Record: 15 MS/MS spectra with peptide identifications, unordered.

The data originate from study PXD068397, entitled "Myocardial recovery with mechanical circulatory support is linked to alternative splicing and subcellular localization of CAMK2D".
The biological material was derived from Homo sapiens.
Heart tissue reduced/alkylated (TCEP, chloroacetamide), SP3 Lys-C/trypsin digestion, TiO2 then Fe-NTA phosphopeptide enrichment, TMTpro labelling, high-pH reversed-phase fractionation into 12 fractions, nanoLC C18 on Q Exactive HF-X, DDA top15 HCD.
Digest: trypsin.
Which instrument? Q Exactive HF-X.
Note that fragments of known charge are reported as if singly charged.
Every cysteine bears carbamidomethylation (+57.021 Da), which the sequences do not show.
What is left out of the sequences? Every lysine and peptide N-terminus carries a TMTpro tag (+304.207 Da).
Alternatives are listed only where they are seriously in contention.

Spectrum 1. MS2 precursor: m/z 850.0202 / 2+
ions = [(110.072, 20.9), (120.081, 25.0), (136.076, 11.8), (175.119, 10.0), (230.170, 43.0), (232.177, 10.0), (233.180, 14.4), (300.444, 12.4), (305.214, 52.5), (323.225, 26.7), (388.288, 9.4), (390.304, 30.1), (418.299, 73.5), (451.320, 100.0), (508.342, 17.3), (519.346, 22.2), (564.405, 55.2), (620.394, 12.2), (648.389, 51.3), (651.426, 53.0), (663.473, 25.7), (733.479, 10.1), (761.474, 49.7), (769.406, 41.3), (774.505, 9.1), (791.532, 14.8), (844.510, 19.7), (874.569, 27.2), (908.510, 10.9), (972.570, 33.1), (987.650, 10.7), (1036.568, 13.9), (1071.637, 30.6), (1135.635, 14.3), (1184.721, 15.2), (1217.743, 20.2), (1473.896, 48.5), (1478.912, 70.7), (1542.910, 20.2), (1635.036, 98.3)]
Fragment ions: 451.32 is y1 +K, 564.41 is y2 +L, 663.47 is y3 +V, 791.53 is y4 +Q, 418.30 is b1 +I, 519.35 is b2 +T, 648.39 is b3 +E, 761.47 is b4 +L, 908.51 is b5 +M(+15.99), 1036.57 is b6 +Q, 1135.64 is b7 +V, 774.51 is y4-NH3, 874.57 is y5-CH4SO, 987.65 is y6-CH4SO, 1217.74 is y8-CH4SO, 844.51 is b5-CH4SO, 972.57 is b6-CH4SO, 1071.64 is b7-CH4SO, 1184.72 is b8-CH4SO, 390.30 is a1, 620.39 is a3, 733.48 is a4, 305.21 is tag ion
Proposed sequence: ITELM(+15.99)QVLK
Estimated confidence: 99%
Next best: none
Formula: C64[13C]14H137N13[15N]4O21S | Explained intensity: 57% | Bond coverage: 8 of 8 | Observed mass: 1698.026 Da | Order taken from the database: none

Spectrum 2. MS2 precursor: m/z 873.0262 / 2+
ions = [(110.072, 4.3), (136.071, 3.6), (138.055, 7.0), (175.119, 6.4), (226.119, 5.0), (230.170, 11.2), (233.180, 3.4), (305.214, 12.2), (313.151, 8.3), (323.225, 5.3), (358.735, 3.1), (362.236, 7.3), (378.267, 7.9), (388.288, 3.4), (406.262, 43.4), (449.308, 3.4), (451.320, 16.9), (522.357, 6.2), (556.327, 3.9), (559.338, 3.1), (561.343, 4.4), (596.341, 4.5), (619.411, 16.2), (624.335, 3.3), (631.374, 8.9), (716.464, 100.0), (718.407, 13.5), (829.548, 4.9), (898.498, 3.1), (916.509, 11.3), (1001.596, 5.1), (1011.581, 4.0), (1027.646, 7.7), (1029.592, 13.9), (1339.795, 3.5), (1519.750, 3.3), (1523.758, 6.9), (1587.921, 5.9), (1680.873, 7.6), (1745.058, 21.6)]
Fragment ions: 451.32 is y1 +K, 522.36 is y2 +A, 619.41 is y3 +P, 716.46 is y4 +P, 829.55 is y5 +L, 1027.65 is y7 +PT, 1339.80 is y10 +PQS, 406.26 is b1 +T, 631.37 is b3 +PQ, 718.41 is b4 +S, 916.51 is b6 +PT, 1029.59 is b7 +L, 898.50 is b6-H2O, 1011.58 is b7-H2O, 378.27 is a1, 1001.60 is a7, 1745.06 is precursor, 226.12 is internal PQ, 313.15 is internal PQS, 624.34 is internal PQSPTL, 305.21 is tag ion
Proposed sequence: TPQSPTLPPAK
Estimated confidence: 99%
Next best: none
Formula: C67[13C]14H135N15[15N]4O22 | Explained intensity: 76% | Bond coverage: 8 of 10 | Observed mass: 1744.038 Da | Order taken from the database: P2-Q3, P5-T6

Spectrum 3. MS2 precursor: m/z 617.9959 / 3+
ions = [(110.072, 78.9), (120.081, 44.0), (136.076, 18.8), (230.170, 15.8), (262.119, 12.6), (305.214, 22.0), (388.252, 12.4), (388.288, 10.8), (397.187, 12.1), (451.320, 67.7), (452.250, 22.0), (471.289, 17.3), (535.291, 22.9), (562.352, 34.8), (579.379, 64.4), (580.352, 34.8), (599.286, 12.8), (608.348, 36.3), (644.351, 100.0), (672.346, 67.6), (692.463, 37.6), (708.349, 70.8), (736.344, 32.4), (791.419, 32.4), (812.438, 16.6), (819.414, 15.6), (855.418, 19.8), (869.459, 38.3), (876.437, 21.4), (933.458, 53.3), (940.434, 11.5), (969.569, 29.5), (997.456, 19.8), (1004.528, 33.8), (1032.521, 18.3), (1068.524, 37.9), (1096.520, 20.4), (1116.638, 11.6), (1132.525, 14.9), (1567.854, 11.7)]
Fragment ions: 1116.64 is y9, 452.25 is b1 +M(+15.99), 599.29 is b2 +M(+15.99), 736.34 is b3 +H, 672.35 is b3-CH4SO, 708.35 is a3, 110.07 is imm(H), 120.08 is imm(F), 305.21 is tag ion
Proposed sequence: M(+15.99)M(+15.99)HARFRNPLSR
Estimated confidence: 90%
Next best: none
Formula: C72[13C]7H131N25[15N]2O20S2 | Explained intensity: 29% | Bond coverage: 3 of 11 | Observed mass: 1850.966 Da | Order taken from the database: A4-R12

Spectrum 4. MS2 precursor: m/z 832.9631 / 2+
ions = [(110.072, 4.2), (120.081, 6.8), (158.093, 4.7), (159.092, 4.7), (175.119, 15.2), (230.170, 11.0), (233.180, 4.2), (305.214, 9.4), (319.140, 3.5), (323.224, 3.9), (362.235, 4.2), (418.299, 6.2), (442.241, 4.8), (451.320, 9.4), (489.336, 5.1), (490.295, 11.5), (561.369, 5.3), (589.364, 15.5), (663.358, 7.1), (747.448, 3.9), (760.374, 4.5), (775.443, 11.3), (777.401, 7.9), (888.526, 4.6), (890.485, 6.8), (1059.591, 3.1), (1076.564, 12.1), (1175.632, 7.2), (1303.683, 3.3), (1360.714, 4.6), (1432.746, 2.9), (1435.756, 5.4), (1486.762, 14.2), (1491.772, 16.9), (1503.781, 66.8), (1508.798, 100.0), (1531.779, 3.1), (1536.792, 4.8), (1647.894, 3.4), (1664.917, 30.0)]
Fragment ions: 175.12 is y1 +R, 663.36 is y6, 777.40 is y7 +N, 890.49 is y8 +I, 1076.56 is y9 +W, 1175.63 is y10 +V, 1303.68 is y11 +Q, 362.24 is b1 +G, 490.30 is b2 +Q, 589.36 is b3 +V, 775.44 is b4 +W, 888.53 is b5 +I, 1059.59 is b7 +NG, 158.09 is y1-NH3, 442.24 is y4-NH3, 760.37 is y7-NH3, 561.37 is a3, 747.45 is a4, 1664.92 is precursor, 319.14 is internal NGF, 120.08 is imm(F), 159.09 is imm(W), 305.21 is tag ion
Proposed sequence: GQVWINGFNLGR
Estimated confidence: 99%
Next best: none
Formula: C70[13C]7H118N20[15N]2O19 | Explained intensity: 41% | Bond coverage: 8 of 11 | Observed mass: 1663.912 Da | Order taken from the database: F8-G11

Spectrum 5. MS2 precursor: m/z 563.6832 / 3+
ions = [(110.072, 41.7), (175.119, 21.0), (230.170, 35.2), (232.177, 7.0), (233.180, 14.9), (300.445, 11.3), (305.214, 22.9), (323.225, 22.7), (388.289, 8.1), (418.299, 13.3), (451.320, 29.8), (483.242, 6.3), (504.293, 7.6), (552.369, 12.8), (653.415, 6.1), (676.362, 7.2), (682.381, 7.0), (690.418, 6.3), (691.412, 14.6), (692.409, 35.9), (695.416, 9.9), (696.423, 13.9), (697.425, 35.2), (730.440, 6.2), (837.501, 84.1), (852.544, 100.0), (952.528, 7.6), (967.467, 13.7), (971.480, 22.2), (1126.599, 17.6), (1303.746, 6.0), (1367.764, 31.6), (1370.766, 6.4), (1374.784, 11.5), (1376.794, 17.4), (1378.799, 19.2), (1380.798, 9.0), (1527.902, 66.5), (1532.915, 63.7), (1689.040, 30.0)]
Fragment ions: 451.32 is y1 +K, 552.37 is y2 +T, 653.42 is y3 +T, 837.50 is y5 +PS, 952.53 is y6 +D, 852.54 is b2 +KD, 1689.04 is precursor, 305.21 is tag ion
Proposed sequence: KDPSTTK
Estimated confidence: 99%
Next best: none
Formula: C56[13C]21H132N12[15N]6O22 | Explained intensity: 32% | Bond coverage: 5 of 6 | Observed mass: 1688.028 Da | Order taken from the database: P3-S4

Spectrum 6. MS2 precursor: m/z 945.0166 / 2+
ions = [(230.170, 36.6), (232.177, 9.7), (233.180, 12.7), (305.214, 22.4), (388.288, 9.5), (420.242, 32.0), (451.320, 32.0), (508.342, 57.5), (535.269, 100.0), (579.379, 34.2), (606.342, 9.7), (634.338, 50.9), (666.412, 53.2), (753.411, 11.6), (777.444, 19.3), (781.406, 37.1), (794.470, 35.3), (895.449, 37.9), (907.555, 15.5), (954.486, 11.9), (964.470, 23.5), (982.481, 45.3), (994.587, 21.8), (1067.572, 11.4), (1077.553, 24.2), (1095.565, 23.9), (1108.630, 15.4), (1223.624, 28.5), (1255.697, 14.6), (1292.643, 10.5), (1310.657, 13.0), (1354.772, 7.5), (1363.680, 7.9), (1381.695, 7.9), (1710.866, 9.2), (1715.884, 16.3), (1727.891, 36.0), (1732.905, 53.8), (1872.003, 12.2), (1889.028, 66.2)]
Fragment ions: 451.32 is y1 +K, 508.34 is y2 +G, 579.38 is y3 +A, 666.41 is y4 +S, 794.47 is y5 +Q, 907.56 is y6 +I, 994.59 is y7 +S, 1108.63 is y8 +N, 1255.70 is y9 +F, 1354.77 is y10 +V, 420.24 is b1 +D, 535.27 is b2 +D, 634.34 is b3 +V, 781.41 is b4 +F, 895.45 is b5 +N, 982.48 is b6 +S, 1095.57 is b7 +I, 1223.62 is b8 +Q, 1310.66 is b9 +S, 1381.70 is b10 +A, 777.44 is y5-NH3, 964.47 is b6-H2O, 1077.55 is b7-H2O, 1292.64 is b9-H2O, 1363.68 is b10-H2O, 606.34 is a3, 753.41 is a4, 954.49 is a6, 1067.57 is a7, 1889.03 is precursor, 305.21 is tag ion
Proposed sequence: DDVFNSIQSAGK
Estimated confidence: 99%
Next best: none
Formula: C70[13C]14H135N17[15N]4O27 | Explained intensity: 82% | Bond coverage: 11 of 11 | Observed mass: 1888.019 Da | Order taken from the database: none

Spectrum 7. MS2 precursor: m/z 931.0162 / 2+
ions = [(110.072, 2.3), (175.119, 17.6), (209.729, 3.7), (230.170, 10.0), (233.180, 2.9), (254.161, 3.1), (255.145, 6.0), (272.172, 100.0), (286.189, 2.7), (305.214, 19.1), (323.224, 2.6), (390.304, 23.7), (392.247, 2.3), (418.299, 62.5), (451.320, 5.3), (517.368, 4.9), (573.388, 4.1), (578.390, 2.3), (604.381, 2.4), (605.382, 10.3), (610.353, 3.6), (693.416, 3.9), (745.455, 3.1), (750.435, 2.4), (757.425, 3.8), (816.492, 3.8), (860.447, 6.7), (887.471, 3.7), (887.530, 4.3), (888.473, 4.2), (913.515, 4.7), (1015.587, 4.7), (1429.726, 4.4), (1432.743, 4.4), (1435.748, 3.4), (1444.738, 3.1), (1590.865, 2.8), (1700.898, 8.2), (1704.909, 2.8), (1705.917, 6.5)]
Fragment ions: 175.12 is y1 +R, 272.17 is y2 +P, 418.30 is b1 +I, 517.37 is b2 +V, 745.46 is b5 +GGN, 816.49 is b6 +A, 887.53 is b7 +A, 1015.59 is b8 +Q, 254.16 is y2-H2O, 255.15 is y2-NH3, 390.30 is a1, 305.21 is tag ion
Proposed sequence: IVGGNAAQLAQFDPR
Estimated confidence: 99%
Next best: none
Formula: C76[13C]7H134N22[15N]2O24 | Explained intensity: 68% | Bond coverage: 8 of 14 | Observed mass: 1860.018 Da | Order taken from the database: G3-N5, L9-D13

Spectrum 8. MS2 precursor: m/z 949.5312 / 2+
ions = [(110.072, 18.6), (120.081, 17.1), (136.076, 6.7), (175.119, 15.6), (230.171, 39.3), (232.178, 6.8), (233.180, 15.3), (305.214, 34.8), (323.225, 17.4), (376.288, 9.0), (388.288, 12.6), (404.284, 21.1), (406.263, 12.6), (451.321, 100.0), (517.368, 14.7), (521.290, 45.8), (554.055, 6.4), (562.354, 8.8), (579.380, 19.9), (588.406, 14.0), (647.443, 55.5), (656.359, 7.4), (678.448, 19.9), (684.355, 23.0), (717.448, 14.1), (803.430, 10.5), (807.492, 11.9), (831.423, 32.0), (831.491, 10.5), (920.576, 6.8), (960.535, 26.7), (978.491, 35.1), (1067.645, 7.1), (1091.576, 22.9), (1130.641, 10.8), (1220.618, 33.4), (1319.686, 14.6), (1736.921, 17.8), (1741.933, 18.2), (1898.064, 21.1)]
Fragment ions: 451.32 is y1 +K, 579.38 is y2 +Q, 678.45 is y3 +V, 807.49 is y4 +E, 920.58 is y5 +L, 1067.65 is y6 +F, 406.26 is b1 +T, 521.29 is b2 +D, 684.36 is b3 +Y, 831.42 is b4 +F, 978.49 is b5 +F, 1091.58 is b6 +L, 1220.62 is b7 +E, 1319.69 is b8 +V, 562.35 is y2-NH3, 656.36 is a3, 803.43 is a4, 1898.06 is precursor, 120.08 is imm(F), 136.08 is imm(Y), 305.21 is tag ion
Proposed sequence: TDYFFLEVQK
Estimated confidence: 99%
Next best: none
Formula: C78[13C]14H138N14[15N]4O24 | Explained intensity: 59% | Bond coverage: 9 of 9 | Observed mass: 1897.048 Da | Order taken from the database: none

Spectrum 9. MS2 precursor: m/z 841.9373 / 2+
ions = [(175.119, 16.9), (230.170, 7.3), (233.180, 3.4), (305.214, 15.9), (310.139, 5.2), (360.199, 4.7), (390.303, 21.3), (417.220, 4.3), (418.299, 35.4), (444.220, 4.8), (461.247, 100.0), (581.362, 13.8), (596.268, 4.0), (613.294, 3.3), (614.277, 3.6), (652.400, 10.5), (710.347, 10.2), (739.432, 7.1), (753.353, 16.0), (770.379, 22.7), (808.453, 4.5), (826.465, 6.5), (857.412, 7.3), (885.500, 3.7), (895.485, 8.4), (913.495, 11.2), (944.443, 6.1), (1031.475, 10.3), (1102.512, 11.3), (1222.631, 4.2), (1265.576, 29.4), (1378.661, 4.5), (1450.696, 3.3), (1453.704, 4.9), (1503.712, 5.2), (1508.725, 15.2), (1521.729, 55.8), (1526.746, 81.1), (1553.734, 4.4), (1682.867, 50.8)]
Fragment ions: 175.12 is y1 +R, 360.20 is y3 +GQ, 461.25 is y4 +T, 770.38 is y7 +PPD, 857.41 is y8 +S, 944.44 is y9 +S, 1031.48 is y10 +S, 1102.51 is y11 +A, 1265.58 is y12 +Y, 418.30 is b1 +I, 581.36 is b2 +Y, 652.40 is b3 +A, 739.43 is b4 +S, 826.47 is b5 +S, 913.50 is b6 +S, 1222.63 is b9 +PPD, 444.22 is y4-NH3, 753.35 is y7-NH3, 808.45 is b5-H2O, 895.49 is b6-H2O, 390.30 is a1, 885.50 is a6, 1682.87 is precursor, 310.14 is internal PPD, 596.27 is internal PPDTGQ, 305.21 is tag ion
Proposed sequence: IYASSSPPDTGQR
Estimated confidence: 99%
Next best: none
Formula: C66[13C]7H116N18[15N]2O25 | Explained intensity: 68% | Bond coverage: 9 of 12 | Observed mass: 1681.860 Da | Order taken from the database: P7-D9, G11-Q12

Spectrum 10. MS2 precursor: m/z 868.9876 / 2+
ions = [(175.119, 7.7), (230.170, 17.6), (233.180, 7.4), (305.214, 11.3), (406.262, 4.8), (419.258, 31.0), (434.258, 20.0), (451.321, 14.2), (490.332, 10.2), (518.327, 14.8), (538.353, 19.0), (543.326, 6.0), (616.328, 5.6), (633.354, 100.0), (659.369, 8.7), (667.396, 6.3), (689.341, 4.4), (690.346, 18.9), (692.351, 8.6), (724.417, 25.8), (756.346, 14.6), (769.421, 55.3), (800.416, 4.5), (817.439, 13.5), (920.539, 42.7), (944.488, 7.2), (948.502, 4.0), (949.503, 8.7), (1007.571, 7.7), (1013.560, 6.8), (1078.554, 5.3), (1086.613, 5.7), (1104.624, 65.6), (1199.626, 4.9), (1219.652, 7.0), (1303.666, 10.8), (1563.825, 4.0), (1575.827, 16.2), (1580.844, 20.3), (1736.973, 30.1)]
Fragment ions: 451.32 is y1 +K, 538.35 is y2 +S, 667.40 is y3 +E, 724.42 is y4 +G, 920.54 is y6 +PV, 1007.57 is y7 +S, 1104.62 is y8 +P, 1219.65 is y9 +D, 419.26 is b1 +N, 518.33 is b2 +V, 633.35 is b3 +D, 817.44 is b5 +PS, 1013.56 is b7 +PV, 1199.63 is b9 +GE, 1086.61 is y8-H2O, 616.33 is b3-NH3, 800.42 is b5-NH3, 490.33 is a2, 1736.97 is precursor, 305.21 is tag ion
Proposed sequence: NVDPSPVGESK
Estimated confidence: 99%
Next best: none
Formula: C63[13C]14H127N15[15N]4O25 | Explained intensity: 63% | Bond coverage: 9 of 10 | Observed mass: 1735.961 Da | Order taken from the database: P6-V7

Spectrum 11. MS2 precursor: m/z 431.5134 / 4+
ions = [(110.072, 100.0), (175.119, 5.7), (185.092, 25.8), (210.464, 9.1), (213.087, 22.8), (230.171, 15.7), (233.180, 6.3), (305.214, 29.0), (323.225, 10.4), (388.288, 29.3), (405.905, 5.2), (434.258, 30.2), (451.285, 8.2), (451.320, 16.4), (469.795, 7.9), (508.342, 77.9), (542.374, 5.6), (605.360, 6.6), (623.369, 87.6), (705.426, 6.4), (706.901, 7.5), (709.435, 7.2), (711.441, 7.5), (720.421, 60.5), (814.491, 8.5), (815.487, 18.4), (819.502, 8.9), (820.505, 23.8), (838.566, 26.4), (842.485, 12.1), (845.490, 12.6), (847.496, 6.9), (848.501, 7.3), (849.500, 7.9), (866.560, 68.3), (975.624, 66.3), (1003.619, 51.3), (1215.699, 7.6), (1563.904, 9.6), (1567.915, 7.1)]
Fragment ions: 451.32 is y1 +K, 508.34 is y2 +G, 623.37 is y3 +D, 720.42 is y4 +P, 434.26 is b1 +E, 866.56 is b2 +K, 1003.62 is b3 +H, 1215.70 is b5 +PD, 405.91 is b5+++, 605.36 is y3-H2O, 838.57 is a2, 975.62 is a3, 185.09 is internal PD-CO, 213.09 is internal PD, 110.07 is imm(H), 305.21 is tag ion
Proposed sequence: EKHPDGK
Estimated confidence: 99%
Next best: none
Formula: C58[13C]21H130N14[15N]6O21 | Explained intensity: 73% | Bond coverage: 6 of 6 | Observed mass: 1722.024 Da | Order taken from the database: none

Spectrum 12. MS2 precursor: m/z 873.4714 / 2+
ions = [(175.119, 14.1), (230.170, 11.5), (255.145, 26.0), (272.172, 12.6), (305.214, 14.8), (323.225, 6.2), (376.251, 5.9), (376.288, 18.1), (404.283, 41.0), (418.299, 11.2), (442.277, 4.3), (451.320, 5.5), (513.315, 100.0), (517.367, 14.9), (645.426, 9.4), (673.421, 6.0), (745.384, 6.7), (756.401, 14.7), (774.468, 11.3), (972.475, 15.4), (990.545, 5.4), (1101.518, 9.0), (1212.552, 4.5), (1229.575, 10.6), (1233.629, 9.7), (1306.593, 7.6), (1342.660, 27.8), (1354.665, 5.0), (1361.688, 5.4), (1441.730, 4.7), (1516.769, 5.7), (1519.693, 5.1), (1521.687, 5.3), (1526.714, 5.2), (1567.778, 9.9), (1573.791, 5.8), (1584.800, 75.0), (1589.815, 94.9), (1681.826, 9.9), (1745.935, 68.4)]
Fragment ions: 175.12 is y1 +R, 272.17 is y2 +P, 442.28 is y4 +GL, 513.32 is y5 +A, 756.40 is y8 +AGD, 972.48 is y10 +SE, 1101.52 is y11 +E, 1229.58 is y12 +Q, 1342.66 is y13 +I, 404.28 is b1 +V, 517.37 is b2 +I, 645.43 is b3 +Q, 774.47 is b4 +E, 990.55 is b6 +SE, 1233.63 is b9 +AGD, 1361.69 is b11 +AG, 255.15 is y2-NH3, 1212.55 is y12-NH3, 376.29 is a1, 1745.94 is precursor, 305.21 is tag ion
Proposed sequence: VIQESEAGDAGLPR
Estimated confidence: 99%
Next best: none
Formula: C68[13C]7H125N19[15N]2O26 | Explained intensity: 60% | Bond coverage: 10 of 13 | Observed mass: 1744.928 Da | Order taken from the database: S5-E6, A7-D9

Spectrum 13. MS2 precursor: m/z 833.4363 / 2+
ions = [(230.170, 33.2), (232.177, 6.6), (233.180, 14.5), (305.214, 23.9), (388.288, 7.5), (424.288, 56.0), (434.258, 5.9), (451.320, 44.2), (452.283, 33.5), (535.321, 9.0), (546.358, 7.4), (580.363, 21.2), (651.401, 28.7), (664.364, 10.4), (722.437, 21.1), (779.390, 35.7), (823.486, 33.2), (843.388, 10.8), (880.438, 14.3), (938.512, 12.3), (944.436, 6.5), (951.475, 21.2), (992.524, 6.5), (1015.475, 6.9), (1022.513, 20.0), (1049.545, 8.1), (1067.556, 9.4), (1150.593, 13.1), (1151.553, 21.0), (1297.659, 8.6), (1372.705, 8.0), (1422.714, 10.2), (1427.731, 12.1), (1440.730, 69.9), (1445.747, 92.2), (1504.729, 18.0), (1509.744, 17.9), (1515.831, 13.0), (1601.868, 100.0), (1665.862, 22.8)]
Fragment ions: 451.32 is y1 +K, 580.36 is y2 +E, 651.40 is y3 +A, 722.44 is y4 +A, 823.49 is y5 +T, 938.51 is y6 +D, 1067.56 is y7 +E, 452.28 is b1 +F, 843.39 is b4 +M(+15.99)ED, 944.44 is b5 +T, 1015.48 is b6 +A, 1049.55 is y7-H2O, 1150.59 is y8-CH4SO, 535.32 is b2-CH4SO, 664.36 is b3-CH4SO, 779.39 is b4-CH4SO, 880.44 is b5-CH4SO, 951.48 is b6-CH4SO, 1022.51 is b7-CH4SO, 1151.55 is b8-CH4SO, 424.29 is a1, 1665.86 is precursor, 305.21 is tag ion
Proposed sequence: FM(+15.99)EDTAAEK
Estimated confidence: 99%
Next best: none
Formula: C60[13C]14H118N12[15N]4O24S | Explained intensity: 53% | Bond coverage: 8 of 8 | Observed mass: 1664.858 Da | Order taken from the database: none

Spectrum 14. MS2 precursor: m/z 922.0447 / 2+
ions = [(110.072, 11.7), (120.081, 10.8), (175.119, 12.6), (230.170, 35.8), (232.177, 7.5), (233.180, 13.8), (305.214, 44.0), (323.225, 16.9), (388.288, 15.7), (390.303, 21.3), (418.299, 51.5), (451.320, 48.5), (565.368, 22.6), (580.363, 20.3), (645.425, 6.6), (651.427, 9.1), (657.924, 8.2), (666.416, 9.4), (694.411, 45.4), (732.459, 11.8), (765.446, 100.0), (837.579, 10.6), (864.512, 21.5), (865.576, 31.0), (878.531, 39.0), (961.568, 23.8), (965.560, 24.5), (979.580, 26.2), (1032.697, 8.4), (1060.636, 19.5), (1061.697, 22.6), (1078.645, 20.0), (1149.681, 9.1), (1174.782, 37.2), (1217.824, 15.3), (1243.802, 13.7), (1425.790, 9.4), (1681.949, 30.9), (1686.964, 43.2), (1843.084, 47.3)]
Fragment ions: 451.32 is y1 +K, 580.36 is y2 +E, 864.51 is y5 +VGQ, 965.56 is y6 +T, 1149.68 is y8 +AL, 1425.79 is y10 +FE, 418.30 is b1 +L, 565.37 is b2 +F, 694.41 is b3 +E, 765.45 is b4 +A, 878.53 is b5 +L, 979.58 is b6 +T, 1078.65 is b7 +V, 961.57 is b6-H2O, 1060.64 is b7-H2O, 390.30 is a1, 666.42 is a3, 1843.08 is precursor, 120.08 is imm(F), 305.21 is tag ion
Proposed sequence: LFEALTVGQEK
Estimated confidence: 99%
Next best: none
Formula: C72[13C]14H141N15[15N]4O24 | Explained intensity: 63% | Bond coverage: 9 of 10 | Observed mass: 1842.075 Da | Order taken from the database: G8-Q9

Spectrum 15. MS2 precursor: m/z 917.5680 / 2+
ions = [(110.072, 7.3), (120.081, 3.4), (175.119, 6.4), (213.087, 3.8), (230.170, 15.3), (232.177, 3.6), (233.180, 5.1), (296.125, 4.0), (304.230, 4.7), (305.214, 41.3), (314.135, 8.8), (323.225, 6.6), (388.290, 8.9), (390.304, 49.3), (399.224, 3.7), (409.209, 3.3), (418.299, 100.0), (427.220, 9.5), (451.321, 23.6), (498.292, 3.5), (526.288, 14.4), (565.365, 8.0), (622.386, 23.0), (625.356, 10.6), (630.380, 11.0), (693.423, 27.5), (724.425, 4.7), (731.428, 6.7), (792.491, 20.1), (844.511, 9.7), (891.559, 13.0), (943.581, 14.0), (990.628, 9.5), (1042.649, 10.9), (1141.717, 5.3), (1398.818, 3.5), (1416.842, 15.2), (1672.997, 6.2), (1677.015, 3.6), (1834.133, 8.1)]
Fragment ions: 451.32 is y1 +K, 565.37 is y2 +N, 622.39 is y3 +G, 693.42 is y4 +A, 792.49 is y5 +V, 891.56 is y6 +V, 990.63 is y7 +V, 1416.84 is y11, 418.30 is b1 +I, 630.38 is b3 +PD, 731.43 is b4 +T, 844.51 is b5 +I, 943.58 is b6 +V, 1042.65 is b7 +V, 1141.72 is b8 +V, 1398.82 is y11-H2O, 390.30 is a1, 1834.13 is precursor, 213.09 is internal PD, 296.13 is internal PDT-H2O, 314.14 is internal PDT, 427.22 is internal PDTI, 526.29 is internal PDTIV, 625.36 is internal PDTIVV, 305.21 is tag ion
Proposed sequence: IPDTIVVVAGNK
Estimated confidence: 99%
Next best: none
Formula: C71[13C]14H146N16[15N]4O23 | Explained intensity: 84% | Bond coverage: 10 of 11 | Observed mass: 1833.121 Da | Order taken from the database: P2-D3